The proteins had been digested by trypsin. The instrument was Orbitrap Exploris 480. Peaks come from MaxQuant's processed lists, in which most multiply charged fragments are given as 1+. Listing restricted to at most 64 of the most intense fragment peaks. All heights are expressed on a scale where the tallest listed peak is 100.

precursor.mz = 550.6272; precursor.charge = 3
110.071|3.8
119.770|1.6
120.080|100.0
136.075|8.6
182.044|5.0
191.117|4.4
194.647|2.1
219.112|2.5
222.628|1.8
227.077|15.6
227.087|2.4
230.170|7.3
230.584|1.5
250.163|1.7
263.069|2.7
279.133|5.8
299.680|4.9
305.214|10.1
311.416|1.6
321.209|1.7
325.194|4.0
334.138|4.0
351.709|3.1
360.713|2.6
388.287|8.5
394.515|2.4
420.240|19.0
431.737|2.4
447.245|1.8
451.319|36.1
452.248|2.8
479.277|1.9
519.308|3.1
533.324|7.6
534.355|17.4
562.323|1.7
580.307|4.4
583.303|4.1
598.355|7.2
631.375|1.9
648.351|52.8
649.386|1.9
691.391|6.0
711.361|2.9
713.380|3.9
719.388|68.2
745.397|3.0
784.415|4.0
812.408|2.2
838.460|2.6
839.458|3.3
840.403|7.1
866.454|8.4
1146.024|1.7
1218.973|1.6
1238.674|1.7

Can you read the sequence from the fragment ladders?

Precursor record: m/z 550.6272 | charge 3+ | neutral mass 1648.860 Da.

y ladder, read from the C-terminal end, beginning with water plus a proton (19.018):
y1 451.319: +432.301 = K(+304.21)
y2 598.355: +147.036 = M(+15.99)
y3 713.380: +115.025 = D
y4 784.415: +71.035 = A
Between the last y ion and the whole peptide (MH+): 865.45 = residues not identified by this step

b-ion ladder, read starting at the N-terminus, from a single proton (1.007):
b1 420.240: +419.233 = D with the terminal +304.21
b2 533.324: +113.084 = L/I
b3 648.351: +115.027 = D
b4 719.388: +71.037 = A
b5 866.454: +147.066 = F

The sequence assigned to this spectrum is (+304.21)-DIDAFADM(+15.99)K(+304.21), and its computed mass is 1648.863 Da. These steps cannot tell L from I.

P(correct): 99%
Interpreted peaks: immonium F 120.080, b4 719.388, b3 648.351, y1 451.319, b1 420.240, y2-CH4SO 534.355, cleaved tag 305.214, b5 866.454, b2 533.324, y2 598.355, a4 691.391, y2²⁺ 299.680, int. AF-CO 191.117, int. DAF 334.138, y4 784.415, y3 713.380, int. DM(+15.99) 263.069, a5 838.460, int. AF 219.112, y3-CH4SO 649.386